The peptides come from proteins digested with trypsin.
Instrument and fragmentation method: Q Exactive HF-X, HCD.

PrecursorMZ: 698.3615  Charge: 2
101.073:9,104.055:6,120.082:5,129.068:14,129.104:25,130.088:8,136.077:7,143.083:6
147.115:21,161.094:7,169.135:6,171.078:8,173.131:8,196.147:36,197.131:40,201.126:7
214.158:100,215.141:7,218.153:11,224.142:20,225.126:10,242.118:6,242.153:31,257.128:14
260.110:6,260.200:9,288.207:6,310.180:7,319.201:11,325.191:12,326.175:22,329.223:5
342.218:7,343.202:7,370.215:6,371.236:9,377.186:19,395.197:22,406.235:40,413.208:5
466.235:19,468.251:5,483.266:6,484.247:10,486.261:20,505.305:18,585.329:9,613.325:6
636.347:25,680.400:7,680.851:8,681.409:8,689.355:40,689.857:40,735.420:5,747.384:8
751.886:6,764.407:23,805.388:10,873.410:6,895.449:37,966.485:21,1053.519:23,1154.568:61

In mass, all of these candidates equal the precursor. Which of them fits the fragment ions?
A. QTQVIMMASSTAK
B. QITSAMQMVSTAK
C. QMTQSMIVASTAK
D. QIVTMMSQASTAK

B fits best. For the b and y ions, the match counts are 4 for A, 13 for B, 5 for C and 6 for D.

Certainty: 0.99
Peaks accounted for:
ion	m/z
a2	214.158
y11	1154.568
prec-H2O++ iso1	689.857
prec-H2O++	689.355
int. IT-H2O	197.131
y4	406.235
y8	895.449
b2	242.153
y1-H2O	129.104
y6	636.347
y7	764.407
y10	1053.519
b3-NH3	326.175
y1	147.115
y9	966.485
b2-H2O	224.142
y5	505.305
b3-H2O	325.191
y2	218.153
y3	319.201
b5-NH3	484.247
b2-NH3	225.126
a1	101.073
y7-NH3	747.384
y1-NH3	130.088
b3	343.202
y2-NH3	201.126
int. IT	215.141
imm. M	104.055
b8-H2O	873.410
int. MQ	260.110
b5-H2O	483.266
b4-NH3	413.208